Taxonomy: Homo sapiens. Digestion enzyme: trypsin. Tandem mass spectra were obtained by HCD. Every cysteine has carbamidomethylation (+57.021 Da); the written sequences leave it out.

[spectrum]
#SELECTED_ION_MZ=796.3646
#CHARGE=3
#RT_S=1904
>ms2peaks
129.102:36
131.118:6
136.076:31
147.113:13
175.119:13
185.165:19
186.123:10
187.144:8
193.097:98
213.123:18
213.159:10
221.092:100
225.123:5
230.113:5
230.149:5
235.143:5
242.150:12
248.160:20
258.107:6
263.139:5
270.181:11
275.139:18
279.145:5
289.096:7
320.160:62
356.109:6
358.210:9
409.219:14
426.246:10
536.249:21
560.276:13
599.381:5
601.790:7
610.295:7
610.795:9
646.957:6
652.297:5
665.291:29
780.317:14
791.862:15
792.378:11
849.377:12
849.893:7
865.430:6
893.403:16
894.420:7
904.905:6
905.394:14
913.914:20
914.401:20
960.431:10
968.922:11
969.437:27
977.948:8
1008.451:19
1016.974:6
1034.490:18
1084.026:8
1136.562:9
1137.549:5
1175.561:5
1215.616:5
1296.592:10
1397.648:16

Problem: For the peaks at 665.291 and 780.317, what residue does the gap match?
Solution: With a residue mass of 115.027, aspartate (D) matches the gap of 115.026.

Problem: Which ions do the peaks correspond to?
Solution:
m/z 129.102: y1-H2O
m/z 136.076: immonium Y
m/z 147.113: y1
m/z 185.165: int. VL-CO
m/z 186.123: int. GK
m/z 193.097: a2
m/z 213.159: int. VL
m/z 221.092: b2
m/z 230.113: int. QT
m/z 230.149: y2-H2O
m/z 235.143: int. YV-CO
m/z 242.150: int. LQ
m/z 248.160: y2
m/z 258.107: int. QE
m/z 263.139: int. YV
m/z 289.096: int. CQ
m/z 320.160: b3
m/z 358.210: y3-H2O
m/z 536.249: y4
m/z 665.291: y5
m/z 780.317: y6
m/z 791.862: y13^2+
m/z 849.377: y14^2+
m/z 893.403: y7
m/z 968.922: y16-H2O^2+

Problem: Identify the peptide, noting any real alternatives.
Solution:
1. GYVLQEDGKTCKDLDECQTK (prob. 99%)

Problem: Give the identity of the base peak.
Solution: The signal at m/z 221.092 is annotated b2: the first 2 residues (GY), charge 1+.